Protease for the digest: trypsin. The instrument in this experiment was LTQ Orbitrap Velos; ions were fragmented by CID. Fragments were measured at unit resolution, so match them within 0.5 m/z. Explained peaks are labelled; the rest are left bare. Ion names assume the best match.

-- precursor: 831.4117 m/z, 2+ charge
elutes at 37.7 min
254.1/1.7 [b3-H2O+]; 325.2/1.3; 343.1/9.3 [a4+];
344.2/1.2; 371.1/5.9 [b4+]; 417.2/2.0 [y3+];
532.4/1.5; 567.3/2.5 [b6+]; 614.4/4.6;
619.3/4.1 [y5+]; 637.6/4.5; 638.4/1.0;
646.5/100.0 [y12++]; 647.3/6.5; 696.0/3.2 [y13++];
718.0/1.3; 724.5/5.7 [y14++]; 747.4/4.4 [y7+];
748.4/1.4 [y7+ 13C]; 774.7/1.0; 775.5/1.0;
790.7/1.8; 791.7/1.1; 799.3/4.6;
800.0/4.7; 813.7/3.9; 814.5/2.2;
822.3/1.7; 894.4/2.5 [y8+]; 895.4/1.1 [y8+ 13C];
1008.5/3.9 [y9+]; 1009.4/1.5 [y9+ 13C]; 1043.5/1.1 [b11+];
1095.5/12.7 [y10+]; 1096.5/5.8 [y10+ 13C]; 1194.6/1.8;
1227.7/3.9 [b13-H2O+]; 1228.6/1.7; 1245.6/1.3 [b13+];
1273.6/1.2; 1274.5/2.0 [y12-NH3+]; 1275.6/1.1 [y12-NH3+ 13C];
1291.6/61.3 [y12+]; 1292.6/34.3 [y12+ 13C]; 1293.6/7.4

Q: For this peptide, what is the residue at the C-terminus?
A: R, that is, arginine.

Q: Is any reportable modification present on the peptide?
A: Yes. On the peptide: oxidation on M9.

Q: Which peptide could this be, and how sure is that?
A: LTGVPVSNM[Oxidation]GASDIER [99%]

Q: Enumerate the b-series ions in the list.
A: b4, b6, b11 and b13.

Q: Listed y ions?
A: y3, y5, y7, y8, y9, y10, y12, y13 and y14.

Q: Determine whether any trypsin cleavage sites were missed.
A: No missed cleavages.